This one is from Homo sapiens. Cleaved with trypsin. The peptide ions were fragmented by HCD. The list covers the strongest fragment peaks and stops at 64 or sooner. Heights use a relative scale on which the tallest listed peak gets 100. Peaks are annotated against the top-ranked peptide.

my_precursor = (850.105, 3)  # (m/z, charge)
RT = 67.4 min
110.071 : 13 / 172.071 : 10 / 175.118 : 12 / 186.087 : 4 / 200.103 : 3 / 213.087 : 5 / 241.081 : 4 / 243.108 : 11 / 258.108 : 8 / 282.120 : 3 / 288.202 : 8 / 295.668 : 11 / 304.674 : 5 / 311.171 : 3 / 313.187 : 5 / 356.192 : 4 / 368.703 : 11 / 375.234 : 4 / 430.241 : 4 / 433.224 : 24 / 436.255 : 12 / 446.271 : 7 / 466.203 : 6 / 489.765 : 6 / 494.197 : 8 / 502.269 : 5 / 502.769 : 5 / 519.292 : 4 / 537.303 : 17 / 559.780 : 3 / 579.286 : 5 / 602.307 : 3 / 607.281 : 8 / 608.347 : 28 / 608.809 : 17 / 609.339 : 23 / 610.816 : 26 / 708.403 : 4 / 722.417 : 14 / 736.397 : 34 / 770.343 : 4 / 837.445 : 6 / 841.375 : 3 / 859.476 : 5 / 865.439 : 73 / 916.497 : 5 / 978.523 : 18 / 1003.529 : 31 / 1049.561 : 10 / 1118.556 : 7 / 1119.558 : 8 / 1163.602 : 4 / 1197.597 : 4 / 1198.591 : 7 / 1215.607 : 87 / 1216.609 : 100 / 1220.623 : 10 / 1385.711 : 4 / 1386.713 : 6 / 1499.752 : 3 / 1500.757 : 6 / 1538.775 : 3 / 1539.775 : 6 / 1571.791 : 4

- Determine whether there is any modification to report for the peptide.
  Modified: yes (a TMTpro tag on the N-terminus).

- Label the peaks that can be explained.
  * 175.118 = y(1) +R
* 288.202 = y(2) +I
* 375.234 = y(3) +S
* 446.271 = y(4) +A
* 609.339 = y(5) +Y
* 722.417 = y(6) +L
* 859.476 = y(7) +H
* 430.241 = y(7)^2
* 916.497 = y(8) +G
* 1003.529 = y(9) +S
* 502.269 = y(9)^2
* 1118.556 = y(10) +D
* 559.780 = y(10)^2
* 1215.607 = y(11) +P
* 1385.711 = y(13) +GI
* 1499.752 = y(14) +N
* 436.255 = b(1) +(+304.21)-M
* 537.303 = b(2) +T
* 736.397 = b(4) +AQ
* 865.439 = b(5) +E
* 978.523 = b(6) +L
* 1049.561 = b(7) +A
* 1163.602 = b(8) +N
* 1220.623 = b(9) +G
* 1197.597 = y(11)-H2O
* 1198.591 = y(11)-NH3
* 519.292 = b(2)-H2O
* 708.403 = a(4)
* 837.445 = a(5)
* 172.071 = int(NG)
* 186.087 = int(AN)
* 200.103 = int(AQ)
* 213.087 = int(PD)
* 243.108 = int(ANG)
* 258.108 = int(QE)
* 282.120 = int(SGH)
* 356.192 = int(LANG)
* 494.197 = int(PDSGH)
* 607.281 = int(PDSGHL)
* 110.071 = Imm-H
* 502.769 = y(9)^2 13C
* 1119.558 = y(10) 13C
* 1216.609 = y(11) 13C
* 1386.713 = y(13) 13C

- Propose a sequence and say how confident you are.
  (+304.21)-MTAQELANGIPDSGHLYASIR, probability 90%

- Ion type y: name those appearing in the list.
  y1, y2, y3, y4, y5, y6, y7, y8, y9, y10, y11, y13 and y14.

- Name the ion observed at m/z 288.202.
  The signal at m/z 288.202 is annotated y(2): the last 2 residues (IR), charge 1+.